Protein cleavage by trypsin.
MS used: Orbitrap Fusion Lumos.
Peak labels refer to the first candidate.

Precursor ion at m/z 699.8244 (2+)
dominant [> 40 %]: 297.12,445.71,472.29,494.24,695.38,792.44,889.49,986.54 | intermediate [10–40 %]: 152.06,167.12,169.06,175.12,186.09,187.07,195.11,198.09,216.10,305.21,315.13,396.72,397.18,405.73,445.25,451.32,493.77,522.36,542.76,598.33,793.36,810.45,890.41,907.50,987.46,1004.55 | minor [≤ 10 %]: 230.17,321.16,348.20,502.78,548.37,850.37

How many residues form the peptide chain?
13 residues in total.

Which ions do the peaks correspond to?
175.12 is y1, 472.29 is y4, 793.36 is y7, 397.18 is y7^2+, 890.41 is y8, 445.71 is y8^2+, 987.46 is y9, 494.24 is y9^2+, 542.76 is y10^2+, 187.07 is b2, 315.13 is b3, 598.33 is y6-H3PO4, 695.38 is y7-H3PO4, 348.20 is y7-H3PO4^2+, 792.44 is y8-H3PO4, 396.72 is y8-H3PO4^2+, 889.49 is y9-H3PO4, 445.25 is y9-H3PO4^2+, 986.54 is y10-H3PO4, 493.77 is y10-H3PO4^2+, 169.06 is b2-H2O, 297.12 is b3-H2O, 167.12 is internal PP-CO, 195.11 is internal PP, 198.09 is internal SQ-H2O, 216.10 is internal SQ

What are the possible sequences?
{"[Acetyl]-GSQPPPPGS[Phospho]PLSR": 0.99}

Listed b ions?
b2 and b3.

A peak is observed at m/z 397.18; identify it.
m/z 397.18 is identified as y7^2+, representing the last 7 residues (PGSPLSR), charge 2+.

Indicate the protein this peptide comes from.
E3 ubiquitin-protein ligase Topors (Topors, Q80Z37), residues 2 to 14.